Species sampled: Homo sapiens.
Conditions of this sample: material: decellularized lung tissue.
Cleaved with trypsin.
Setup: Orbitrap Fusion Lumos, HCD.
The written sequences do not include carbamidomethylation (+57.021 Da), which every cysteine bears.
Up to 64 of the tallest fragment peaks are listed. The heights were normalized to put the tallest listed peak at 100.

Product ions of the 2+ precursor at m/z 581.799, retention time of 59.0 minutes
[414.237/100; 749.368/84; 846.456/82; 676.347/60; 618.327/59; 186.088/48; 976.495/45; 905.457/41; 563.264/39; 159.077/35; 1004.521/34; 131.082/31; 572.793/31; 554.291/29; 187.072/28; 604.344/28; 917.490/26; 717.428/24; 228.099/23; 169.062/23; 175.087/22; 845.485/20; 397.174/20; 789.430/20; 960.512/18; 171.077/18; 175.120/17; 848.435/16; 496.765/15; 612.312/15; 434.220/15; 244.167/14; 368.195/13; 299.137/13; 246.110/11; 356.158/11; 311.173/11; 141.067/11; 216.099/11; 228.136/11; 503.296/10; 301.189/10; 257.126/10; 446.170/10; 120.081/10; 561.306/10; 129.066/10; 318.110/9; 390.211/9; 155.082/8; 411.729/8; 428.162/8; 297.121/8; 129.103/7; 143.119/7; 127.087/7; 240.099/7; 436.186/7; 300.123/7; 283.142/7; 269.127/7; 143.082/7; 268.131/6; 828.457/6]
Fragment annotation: {"y1 +R": 175.120, "y3 +QM": 434.220, "y4 +E": 563.264, "y5 +L": 676.347, "y6 +L": 789.430, "y7 +G": 846.456, "y8 +A": 917.490, "y9 +S": 1004.521, "b2 +SA": 159.077, "b3 +S": 246.110, "b2-H2O": 141.067, "b3-H2O": 228.099, "b4-H2O": 299.137, "b5-H2O": 356.158, "a2": 131.082, "p-H2O(2+)": 572.793, "internal-SAG": 216.099}
Likeliest peptide: SASAGLLEQMR (prob. 99%)
Molecular formula: C47H83N15O17S
Matched intensity: 34%
Cleavages seen: 8 of 10
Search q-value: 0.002
Protein match: Laminin subunit alpha-3 (LAMA3, Q16787)
Precursor neutral mass: 1161.583 Da
Termini: one end was not made by the enzyme
Residues whose order the peaks leave open: S1-A2, Q9-M10